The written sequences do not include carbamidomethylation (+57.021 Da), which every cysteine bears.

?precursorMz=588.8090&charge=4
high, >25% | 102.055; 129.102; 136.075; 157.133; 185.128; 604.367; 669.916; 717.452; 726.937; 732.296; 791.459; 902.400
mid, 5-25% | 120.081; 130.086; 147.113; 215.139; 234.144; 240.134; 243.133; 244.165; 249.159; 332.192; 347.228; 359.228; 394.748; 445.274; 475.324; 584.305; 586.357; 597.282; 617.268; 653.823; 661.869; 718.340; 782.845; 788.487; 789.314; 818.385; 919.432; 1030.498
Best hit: AMREEN(deam)GLKYIEEAIEKLSK [almost certain]
Molecular formula: C102H170N26O35S
Error: +1.1 ppm
Source protein: Glutamine synthetase (GLUL, P15104)
What each peak is: y1 (147.113), y2 (234.144), y3 (347.228), y4 (475.324), y5 (604.367), y6 (717.452), y6^2 (359.228), y7 (788.487), y7^2 (394.748), y11^2 (661.869), b5 (617.268), b6 (732.296), b7 (789.314), b8 (902.400), b9 (1030.498), b10^2 (597.282), b11^2 (653.823), b12^2 (718.340), b14^2 (818.385), y1-H2O (129.102), y1-NH3 (130.086), y5-H2O (586.357), p-H2O^4 (584.305), internal AI-CO (157.133), internal AI (185.128), internal IE-CO (215.139), internal IE (243.133), imm(E) (102.055), imm(Y) (136.075)

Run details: The sample was obtained from Homo sapiens. Conditions of this sample: material: ejaculated spermatozoa. The proteins had been digested by trypsin. Fragmentation was carried out by HCD.